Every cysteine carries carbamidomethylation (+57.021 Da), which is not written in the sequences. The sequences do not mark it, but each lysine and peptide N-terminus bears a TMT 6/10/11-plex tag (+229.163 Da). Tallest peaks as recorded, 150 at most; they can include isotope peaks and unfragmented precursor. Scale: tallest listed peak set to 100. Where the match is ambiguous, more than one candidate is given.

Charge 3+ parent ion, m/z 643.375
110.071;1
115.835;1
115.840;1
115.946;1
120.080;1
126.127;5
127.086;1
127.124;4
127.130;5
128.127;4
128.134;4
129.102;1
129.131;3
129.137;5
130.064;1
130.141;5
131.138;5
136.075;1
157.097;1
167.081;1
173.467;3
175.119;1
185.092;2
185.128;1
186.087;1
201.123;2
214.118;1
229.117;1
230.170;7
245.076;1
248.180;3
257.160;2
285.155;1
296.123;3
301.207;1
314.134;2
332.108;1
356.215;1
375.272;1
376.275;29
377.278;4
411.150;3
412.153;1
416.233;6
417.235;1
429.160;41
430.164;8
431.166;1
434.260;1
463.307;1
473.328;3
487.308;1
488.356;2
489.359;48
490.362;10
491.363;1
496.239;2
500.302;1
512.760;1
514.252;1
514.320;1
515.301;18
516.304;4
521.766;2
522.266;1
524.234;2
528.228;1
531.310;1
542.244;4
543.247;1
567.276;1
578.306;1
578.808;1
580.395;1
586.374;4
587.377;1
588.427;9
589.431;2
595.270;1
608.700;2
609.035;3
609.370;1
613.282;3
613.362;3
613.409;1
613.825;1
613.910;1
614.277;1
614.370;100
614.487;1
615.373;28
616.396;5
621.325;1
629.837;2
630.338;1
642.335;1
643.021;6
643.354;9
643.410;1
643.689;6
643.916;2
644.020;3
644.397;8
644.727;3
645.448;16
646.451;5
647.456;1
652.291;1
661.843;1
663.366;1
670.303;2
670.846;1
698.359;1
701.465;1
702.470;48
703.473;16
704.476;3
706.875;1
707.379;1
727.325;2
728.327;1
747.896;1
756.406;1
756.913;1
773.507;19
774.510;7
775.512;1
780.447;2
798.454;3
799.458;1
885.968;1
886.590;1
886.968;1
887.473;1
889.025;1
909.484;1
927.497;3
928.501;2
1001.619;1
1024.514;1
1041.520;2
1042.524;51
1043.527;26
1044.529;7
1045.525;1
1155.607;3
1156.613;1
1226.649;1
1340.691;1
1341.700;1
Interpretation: ADVVPSEDLAGGVIK - very strong
PTMs: only the fixed ones | Formula: C80[13C]8H148N18[15N]2O27 | Calculated monoisotopic mass: 1927.1032 Da | Explained intensity: 83% | Residues whose order the peaks leave open: P5-S6
Ions assigned:
| m/z | ion |
|---|---|
| 126.127 | tag reporter |
| 127.124 | tag reporter |
| 127.130 | tag reporter |
| 128.127 | tag reporter |
| 128.134 | tag reporter |
| 129.102 | int(GV-CO) |
| 129.131 | tag reporter |
| 129.137 | tag reporter |
| 130.141 | tag reporter |
| 131.138 | tag reporter |
| 157.097 | int(GV) |
| 167.081 | int(PS-H2O) |
| 185.092 | int(PS) |
| 185.128 | int(LA) |
| 186.087 | int(AGG) |
| 201.123 | int(DL-CO) |
| 214.118 | int(GGV) |
| 229.117 | int(DL) |
| 230.170 | intact tag |
| 245.076 | int(ED) |
| 285.155 | int(AGGV) |
| 296.123 | int(PSE-H2O) |
| 301.207 | b1 |
| 314.134 | int(PSE) |
| 332.108 | int(SED) |
| 376.275 | y1 |
| 377.278 | y1 13C |
| 416.233 | b2 |
| 417.235 | b2 13C |
| 429.160 | int(PSED) |
| 430.164 | int(PSED) 13C |
| 431.166 | int(PSED) 13C2 |
| 487.308 | a3 |
| 489.359 | y2 |
| 490.362 | y2 13C |
| 491.363 | y2 13C2 |
| 515.301 | b3 |
| 516.304 | b3 13C |
| 542.244 | int(PSEDL) |
| 543.247 | int(PSEDL) 13C |
| 586.374 | a4 |
| 587.377 | a4 13C |
| 588.427 | y3 |
| 589.431 | y3 13C |
| 613.282 | int(PSEDLA) |
| 614.370 | b4 |
| 615.373 | b4 13C |
| 645.448 | y4 |
| 646.451 | y4 13C |
| 647.456 | y4 13C2 |
| 702.470 | y5 |
| 703.473 | y5 13C |
| 704.476 | y5 13C2 |
| 773.507 | y6 |
| 774.510 | y6 13C |
| 775.512 | y6 13C2 |
| 780.447 | b6-H2O |
| 798.454 | b6 |
| 799.458 | b6 13C |
| 886.590 | y7 |
| 909.484 | b7-H2O |
| 927.497 | b7 |
| 928.501 | b7 13C |
| 1001.619 | y8 |
| 1024.514 | b8-H2O |
| 1042.524 | b8 |
| 1043.527 | b8 13C |
| 1044.529 | b8 13C2 |
| 1045.525 | b8 13C3 |
| 1155.607 | b9 |
| 1156.613 | b9 13C |
| 1226.649 | b10 |
| 1340.691 | b12 |
| 1341.700 | b12 13C |

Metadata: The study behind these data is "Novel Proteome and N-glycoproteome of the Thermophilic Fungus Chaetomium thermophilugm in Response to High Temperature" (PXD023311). The sample was obtained from Thermochaetoides thermophila. Recorded for this sample: strain: CGMCC 3.17990; material: mycelium; medium: CCM medium; time: 3 days growth; temperature: 30, 50 and 55 °C mixed in one TMT set; fraction: 12. Proteins were cut into peptides with trypsin. Instrument: Q Exactive Plus, HCD.